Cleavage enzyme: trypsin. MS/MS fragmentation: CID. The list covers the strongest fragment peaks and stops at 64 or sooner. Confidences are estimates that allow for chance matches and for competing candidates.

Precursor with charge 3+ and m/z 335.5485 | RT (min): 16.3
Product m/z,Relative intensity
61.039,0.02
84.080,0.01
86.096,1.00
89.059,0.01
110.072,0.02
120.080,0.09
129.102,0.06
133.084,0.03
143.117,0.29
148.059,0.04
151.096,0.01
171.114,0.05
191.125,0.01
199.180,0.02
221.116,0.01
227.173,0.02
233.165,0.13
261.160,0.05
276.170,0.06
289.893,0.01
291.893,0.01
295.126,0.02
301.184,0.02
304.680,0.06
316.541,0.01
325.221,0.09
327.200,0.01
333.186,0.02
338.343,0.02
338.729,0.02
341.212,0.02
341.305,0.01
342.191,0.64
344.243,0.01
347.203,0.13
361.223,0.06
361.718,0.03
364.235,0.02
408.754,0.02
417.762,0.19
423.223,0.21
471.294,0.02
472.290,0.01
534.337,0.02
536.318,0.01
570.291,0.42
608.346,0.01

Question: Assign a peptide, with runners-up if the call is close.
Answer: GLILHGLPGK
Assignment confidence: probable, 90%
Runners-up: none

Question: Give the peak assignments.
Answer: {"84.08": "imm. K-NH3", "86.10": "imm. L/I", "110.07": "imm. H", "129.10": "y1-H2O", "143.12": "a2", "151.10": "y3^2", "171.11": "b2", "199.18": "internal LI-CO", "227.17": "internal LI", "301.18": "y3", "304.68": "y6^2", "316.54": "y9^3", "361.22": "y7^2", "364.24": "internal ILH", "417.76": "y8^2", "471.29": "y5", "534.34": "b5", "608.35": "y6"}